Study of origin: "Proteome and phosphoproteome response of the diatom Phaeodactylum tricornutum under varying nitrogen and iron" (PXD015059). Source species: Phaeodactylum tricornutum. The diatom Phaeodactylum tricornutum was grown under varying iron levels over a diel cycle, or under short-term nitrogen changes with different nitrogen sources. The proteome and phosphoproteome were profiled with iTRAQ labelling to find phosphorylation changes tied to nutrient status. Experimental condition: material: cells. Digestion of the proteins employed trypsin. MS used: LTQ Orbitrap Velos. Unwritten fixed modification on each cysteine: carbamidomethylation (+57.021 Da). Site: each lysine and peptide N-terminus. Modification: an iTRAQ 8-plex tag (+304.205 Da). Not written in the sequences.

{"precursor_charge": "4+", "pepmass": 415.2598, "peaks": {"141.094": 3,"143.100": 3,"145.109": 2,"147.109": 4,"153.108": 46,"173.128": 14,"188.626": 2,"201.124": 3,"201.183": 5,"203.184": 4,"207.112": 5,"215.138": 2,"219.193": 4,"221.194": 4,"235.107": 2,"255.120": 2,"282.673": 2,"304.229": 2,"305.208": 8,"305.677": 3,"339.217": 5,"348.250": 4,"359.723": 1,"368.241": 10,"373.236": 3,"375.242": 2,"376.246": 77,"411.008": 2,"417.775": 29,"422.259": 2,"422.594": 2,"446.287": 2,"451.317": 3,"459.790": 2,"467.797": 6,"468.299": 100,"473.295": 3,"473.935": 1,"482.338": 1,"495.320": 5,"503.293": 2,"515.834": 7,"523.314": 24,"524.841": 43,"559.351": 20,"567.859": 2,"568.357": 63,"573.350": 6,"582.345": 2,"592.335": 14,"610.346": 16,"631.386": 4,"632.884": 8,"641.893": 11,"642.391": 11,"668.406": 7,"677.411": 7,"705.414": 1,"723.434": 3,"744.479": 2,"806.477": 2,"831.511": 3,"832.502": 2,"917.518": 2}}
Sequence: AFSLTVQRK
Estimated probability: 0.99
Calculated mass: 1657.0136 Da | Mass error: -2.1 ppm | Share of listed intensity explained: 74% | Bond coverage: 7 of 8 | Protein: Large ribosomal subunit protein eL24-related N-terminal domain-containing protein (PHATRDRAFT_19152, B7FUP5) | Location: 38-46 | Species: Phaeodactylum tricornutum | Neutral mass: 1657.010 Da | Order not fixed by the main ion series: Q7-R8
Peak labels:
y_1 451.317
y_3^2 368.241
y_4^2 417.775
y_5^2 468.299
y_6^2 524.841
y_7^2 568.357
y_8^2 641.893
b_1 376.246
b_2 523.314
b_3 610.346
b_4 723.434
y_5-NH3^2 459.790
y_6-H2O^2 515.834
y_7-H2O^2 559.351
y_8-H2O^2 632.884
b_3-H2O 592.335
a_1 348.250
a_2 495.320
int SL-CO 173.128
int SL 201.124
int FS-CO 207.112
int LT 215.138
int FS 235.107
y_8^2 M+1 642.391